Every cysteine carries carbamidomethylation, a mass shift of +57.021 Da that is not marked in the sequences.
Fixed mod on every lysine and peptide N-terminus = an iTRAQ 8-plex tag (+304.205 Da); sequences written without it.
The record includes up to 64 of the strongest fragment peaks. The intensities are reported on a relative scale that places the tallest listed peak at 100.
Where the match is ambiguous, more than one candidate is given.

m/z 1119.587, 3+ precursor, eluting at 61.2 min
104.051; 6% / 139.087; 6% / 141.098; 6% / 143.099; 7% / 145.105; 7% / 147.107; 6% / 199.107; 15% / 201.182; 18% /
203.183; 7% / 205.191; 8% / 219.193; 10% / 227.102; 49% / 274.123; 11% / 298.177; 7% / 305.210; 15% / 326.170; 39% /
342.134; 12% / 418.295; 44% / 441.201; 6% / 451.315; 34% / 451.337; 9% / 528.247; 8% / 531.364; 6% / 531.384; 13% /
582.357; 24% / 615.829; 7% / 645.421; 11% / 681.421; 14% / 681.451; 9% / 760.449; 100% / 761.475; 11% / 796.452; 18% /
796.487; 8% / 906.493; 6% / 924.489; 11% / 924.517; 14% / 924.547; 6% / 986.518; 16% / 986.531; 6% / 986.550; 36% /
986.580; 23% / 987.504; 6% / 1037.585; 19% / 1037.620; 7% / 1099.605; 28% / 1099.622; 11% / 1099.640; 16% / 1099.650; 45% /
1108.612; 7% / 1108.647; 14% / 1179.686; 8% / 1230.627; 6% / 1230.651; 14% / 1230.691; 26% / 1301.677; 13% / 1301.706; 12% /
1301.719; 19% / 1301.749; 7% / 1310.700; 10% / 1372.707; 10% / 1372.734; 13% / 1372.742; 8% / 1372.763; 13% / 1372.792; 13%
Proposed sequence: ILNDPELMAAFSDPEVMAALQDVMK
Est. probability: 0.99
Modified residues: only the fixed ones | Intensity explained: 56% | Backbone bonds with an ion: 18 of 24 | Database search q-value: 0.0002 | Precursor neutral mass: 3355.739 Da
Peak assignments:
104.051 immonium M
199.107 internal-PE-CO
227.102 internal-PE
274.123 internal-MAA
305.210 intact tag
326.170 internal-PEV
418.295 b1
451.315 y1
528.247 internal-PEVMA
531.384 b2
582.357 y2
645.421 b3
681.421 y3
760.449 b4
796.452 y4
906.493 y5-H2O
924.517 y5
986.550 b6
1037.585 y6
1099.622 b7
1108.647 y7
1179.686 y8
1230.651 b8
1301.706 b9
1310.700 y9
1372.742 b10

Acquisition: Source organism: Arachis hypogaea. Sample details: run type: fraction series; material: shell; extract: high-pH reversed-phase peptide fraction; itraq channels: mixed treatment conditions. Enzyme: trypsin. Tandem mass spectra were obtained on TripleTOF 5600.